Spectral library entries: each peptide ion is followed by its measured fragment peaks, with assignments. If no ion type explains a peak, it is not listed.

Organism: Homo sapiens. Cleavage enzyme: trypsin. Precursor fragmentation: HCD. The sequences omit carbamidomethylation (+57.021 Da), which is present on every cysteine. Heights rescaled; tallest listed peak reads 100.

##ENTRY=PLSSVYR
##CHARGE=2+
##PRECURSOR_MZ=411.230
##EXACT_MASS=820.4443
#ProductMz | norm. int. | ion
136.075 | 5 | imm Y
158.092 | 2 | y1-NH3
175.118 | 10 | y1
183.149 | 53 | a2
201.122 | 2 | int LS
211.143 | 16 | b2
256.128 | 2 | int SSV-H2O
274.138 | 1 | int SSV
280.164 | 2 | b3-H2O
298.175 | 3 | b3
321.154 | 7 | y2-NH3
338.180 | 3 | y2
402.221 | 4 | precursor-H2O^2
420.222 | 2 | y3-NH3
437.248 | 2 | y3
524.282 | 11 | y4
593.305 | 4 | y5-H2O
594.292 | 2 | y5-NH3
611.312 | 100 | y5
706.387 | 7 | y6-H2O
724.395 | 45 | y6
Reliability: 0.99

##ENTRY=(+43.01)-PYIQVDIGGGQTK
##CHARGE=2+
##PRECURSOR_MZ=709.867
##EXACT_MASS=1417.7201
#ProductMz | norm. int. | ion
141.066 | 43 | b1
147.112 | 6 | y1
200.138 | 3 | int QV-CO
228.134 | 2 | int QV
242.150 | 8 | int IQ
248.161 | 5 | y2
276.134 | 29 | a2
304.129 | 100 | b2
389.218 | 12 | a3
417.212 | 38 | b3
433.239 | 5 | y4
456.244 | 4 | int IQVD
490.263 | 9 | y5
492.757 | 2 | y10-H2O^2
529.273 | 2 | y6-H2O
545.268 | 8 | b4
547.283 | 38 | y6
642.358 | 3 | y7-H2O
644.340 | 6 | b5
660.367 | 22 | y7
757.377 | 3 | y8-H2O
775.393 | 48 | y8
874.463 | 51 | y9
984.504 | 10 | y10-H2O
985.498 | 30 | y10-NH3
1002.521 | 50 | y10
1115.604 | 21 | y11
Reliability: 0.99